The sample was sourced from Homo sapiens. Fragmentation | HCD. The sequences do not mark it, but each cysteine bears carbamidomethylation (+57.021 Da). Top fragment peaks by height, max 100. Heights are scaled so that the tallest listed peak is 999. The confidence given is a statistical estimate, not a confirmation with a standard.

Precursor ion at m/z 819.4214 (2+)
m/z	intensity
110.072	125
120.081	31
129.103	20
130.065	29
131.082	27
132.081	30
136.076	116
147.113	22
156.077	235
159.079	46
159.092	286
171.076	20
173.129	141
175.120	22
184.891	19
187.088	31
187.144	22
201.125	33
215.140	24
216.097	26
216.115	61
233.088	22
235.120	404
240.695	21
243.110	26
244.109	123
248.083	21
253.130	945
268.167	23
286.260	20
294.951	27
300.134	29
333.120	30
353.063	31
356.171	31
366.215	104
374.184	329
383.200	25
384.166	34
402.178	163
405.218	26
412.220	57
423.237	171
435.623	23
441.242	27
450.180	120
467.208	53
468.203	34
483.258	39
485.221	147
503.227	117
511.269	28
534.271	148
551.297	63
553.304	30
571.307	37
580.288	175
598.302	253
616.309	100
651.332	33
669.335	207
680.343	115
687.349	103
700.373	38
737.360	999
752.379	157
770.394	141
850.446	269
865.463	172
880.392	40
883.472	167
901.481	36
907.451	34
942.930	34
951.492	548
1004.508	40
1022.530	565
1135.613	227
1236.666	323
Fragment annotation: 156.08: y1+ +H, 253.13: y2+ +P, 366.22: y3+ +L, 423.24: y4+ +G, 551.30: y5+ +Q, 680.34: y6+ +E, 737.36: y7+ +G, 850.45: y8+ +L, 951.49: y9+ +T, 1022.53: y10+ +A, 1135.61: y11+ +L, 1236.67: y12+ +T, 159.08: b2+ +SA, 216.10: b3+ +G, 402.18: b4+ +W, 503.23: b5+ +T, 616.31: b6+ +L, 687.35: b7+ +A, 901.48: b9+ +TL, 235.12: y2-H2O+, 534.27: y5-NH3+, 384.17: b4-H2O+, 485.22: b5-H2O+, 598.30: b6-H2O+, 669.34: b7-H2O+, 770.39: b8-H2O+, 883.47: b9-H2O+, 131.08: a2+, 374.18: a4+, 187.14: internal-TL-CO, 215.14: internal-TL, 216.12: internal-GW-CO, 244.11: internal-GW, 268.17: internal-GLP, 110.07: immonium H, 159.09: immonium W
Sequence: SAGWTLATLGEQGLPH (near certain, 99%)
Mods: none
Matched intensity: 79%
Backbone bonds with an ion: 14 of 15
Organism: Homo sapiens
Order not shown by the fragments: S1-A2